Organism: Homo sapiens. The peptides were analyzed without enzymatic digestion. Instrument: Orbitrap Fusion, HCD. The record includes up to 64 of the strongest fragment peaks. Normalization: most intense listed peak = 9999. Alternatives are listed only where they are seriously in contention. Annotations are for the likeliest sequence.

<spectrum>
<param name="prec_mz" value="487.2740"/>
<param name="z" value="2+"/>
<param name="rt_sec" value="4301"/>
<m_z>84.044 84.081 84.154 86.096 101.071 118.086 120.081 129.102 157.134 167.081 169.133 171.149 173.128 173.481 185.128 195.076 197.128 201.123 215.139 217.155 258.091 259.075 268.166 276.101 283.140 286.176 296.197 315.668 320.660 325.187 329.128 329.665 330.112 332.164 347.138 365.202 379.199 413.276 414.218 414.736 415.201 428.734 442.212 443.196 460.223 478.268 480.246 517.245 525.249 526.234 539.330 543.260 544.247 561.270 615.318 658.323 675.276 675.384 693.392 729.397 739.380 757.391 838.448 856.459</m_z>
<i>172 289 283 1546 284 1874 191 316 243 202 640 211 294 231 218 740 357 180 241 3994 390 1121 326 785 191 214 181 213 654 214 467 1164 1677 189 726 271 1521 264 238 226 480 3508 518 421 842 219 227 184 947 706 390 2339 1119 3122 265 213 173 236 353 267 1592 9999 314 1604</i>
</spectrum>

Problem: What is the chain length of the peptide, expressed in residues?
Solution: 9 amino acid residues.

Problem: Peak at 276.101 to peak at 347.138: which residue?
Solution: It works out to 71.037, which fits alanine (A) (residue mass 71.037).

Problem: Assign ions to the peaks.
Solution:
imm(Q-NH3)	84.044
imm(L/I)	86.096
a1	101.071
y1	118.086
int(AL-CO)	157.134
int(PV-CO)	169.133
int(AL)	185.128
int(PV)	197.128
int(LT)	215.139
y2	217.155
b2-H2O	258.091
b2-NH3	259.075
int(ALT-H2O)	268.166
b2	276.101
b3-CH4SO	283.140
int(ALT)	286.176
int(PVV)	296.197
b3-H2O	329.128
b3-NH3	330.112
int(M(+15.99)AL)	332.164
b3	347.138
y4	413.276
b4-H2O	442.212
b4-NH3	443.196
b4	460.223
parent-H2O++	478.268
b5-H2O	543.260
b5-NH3	544.247
b5	561.270
b6	658.323
b7-CH4SO	693.392
a7	729.397
b7-H2O	739.380
b7	757.391
b8-H2O	838.448
b8	856.459

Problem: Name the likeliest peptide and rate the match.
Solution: QM(+15.99)ALTPVVV [99%]

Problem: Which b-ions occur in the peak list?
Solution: b2, b3, b4, b5, b6, b7 and b8.